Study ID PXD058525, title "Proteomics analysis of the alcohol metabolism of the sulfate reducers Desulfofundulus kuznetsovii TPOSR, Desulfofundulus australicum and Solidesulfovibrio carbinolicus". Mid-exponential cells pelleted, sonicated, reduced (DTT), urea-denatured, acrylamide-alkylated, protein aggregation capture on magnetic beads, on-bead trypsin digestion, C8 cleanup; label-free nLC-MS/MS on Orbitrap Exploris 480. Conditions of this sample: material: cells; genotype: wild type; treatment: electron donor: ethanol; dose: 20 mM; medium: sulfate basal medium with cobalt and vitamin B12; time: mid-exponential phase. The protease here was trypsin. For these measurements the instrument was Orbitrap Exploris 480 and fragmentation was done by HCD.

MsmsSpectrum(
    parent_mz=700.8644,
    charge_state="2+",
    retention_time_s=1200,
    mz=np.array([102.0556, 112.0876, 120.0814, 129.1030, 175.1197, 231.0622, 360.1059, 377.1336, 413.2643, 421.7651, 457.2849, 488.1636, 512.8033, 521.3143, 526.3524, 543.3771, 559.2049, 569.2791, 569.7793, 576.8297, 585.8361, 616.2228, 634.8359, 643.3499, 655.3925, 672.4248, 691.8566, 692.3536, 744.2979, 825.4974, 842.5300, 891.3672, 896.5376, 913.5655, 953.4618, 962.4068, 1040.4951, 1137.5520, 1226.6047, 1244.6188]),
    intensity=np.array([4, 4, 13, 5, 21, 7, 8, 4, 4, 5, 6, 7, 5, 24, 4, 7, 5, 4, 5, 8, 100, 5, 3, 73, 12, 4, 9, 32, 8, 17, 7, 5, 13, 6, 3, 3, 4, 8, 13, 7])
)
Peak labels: y1 175.1197, y4 543.3771, y5 672.4248, y7 842.5300, y7++ 421.7651, y8 913.5655, y8++ 457.2849, y9++ 521.3143, y10++ 585.8361, y11++ 643.3499, b2 231.0622, b3 360.1059, b4 488.1636, b5 559.2049, b6 616.2228, b11 1226.6047, y3-NH3 413.2643, y4-NH3 526.3524, y5-NH3 655.3925, y7-NH3 825.4974, y8-NH3 896.5376, y9-NH3++ 512.8033, y10-H2O++ 576.8297, y11-NH3++ 634.8359, p-H2O++ 691.8566, p-NH3++ 692.3536, immonium E 102.0556, immonium R-NH3 112.0876
Candidates, best first: {"DDEQAGIEIVRR": 0.99}
Modifications: none
Matched intensity: 86%
Bonds covered: 9 of 11
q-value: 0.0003
From protein: Chaperonin GroEL (groL, A0A4V0YRB5)
Precursor neutral mass: 1399.714 Da
Residues whose order the peaks leave open: I9-R11